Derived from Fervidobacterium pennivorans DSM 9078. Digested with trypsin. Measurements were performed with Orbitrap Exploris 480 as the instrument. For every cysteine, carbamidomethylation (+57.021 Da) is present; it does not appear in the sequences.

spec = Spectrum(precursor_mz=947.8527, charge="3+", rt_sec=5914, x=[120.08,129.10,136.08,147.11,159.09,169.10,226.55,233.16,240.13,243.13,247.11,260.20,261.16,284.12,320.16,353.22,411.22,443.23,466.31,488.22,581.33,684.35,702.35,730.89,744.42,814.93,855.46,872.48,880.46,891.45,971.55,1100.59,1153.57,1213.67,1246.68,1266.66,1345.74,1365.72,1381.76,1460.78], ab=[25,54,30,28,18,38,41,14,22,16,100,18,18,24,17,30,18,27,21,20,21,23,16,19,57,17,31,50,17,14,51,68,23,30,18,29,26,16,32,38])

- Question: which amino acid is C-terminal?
  Lysine (K).

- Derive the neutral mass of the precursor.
  (m/z − 1.00728) × 3 = 2840.536 Da.

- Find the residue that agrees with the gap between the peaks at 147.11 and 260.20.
  A residue mass of 113.08, that of leucine or isoleucine (L/I), matches the observed gap of 113.09.

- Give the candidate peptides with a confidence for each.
  [Gln->pyro-Glu]-QKLIDFYKQVVDPAIEVQGDNVVIK
How sure: confident

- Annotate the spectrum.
  y1 at 147.11, y2 at 260.20, y7 at 744.42, y8 at 872.48, y9 at 971.55, y10 at 1100.59, y11 at 1213.67, y13 at 1381.76, b2 at 240.13, b3 at 353.22, b4 at 466.31, b5 at 581.33, b7 at 891.45, b10 at 1246.68, b11 at 1345.74, b12 at 1460.78, b12++ at 730.89, b14++ at 814.93, y1-H2O at 129.10, y8-NH3 at 855.46, internal PA at 169.10, internal IE at 243.13, internal DPA at 284.12, internal VVDP at 411.22, imm. F at 120.08, imm. Y at 136.08

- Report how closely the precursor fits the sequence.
  The calculated m/z is 947.8514, so the error is +1.4 ppm.

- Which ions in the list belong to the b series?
  b2, b3, b4, b5, b7, b10, b11, b12 and b14.

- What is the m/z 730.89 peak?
  It is b12++ at m/z 730.89: the first 12 residues (QKLIDFYKQVVD), charge 2+.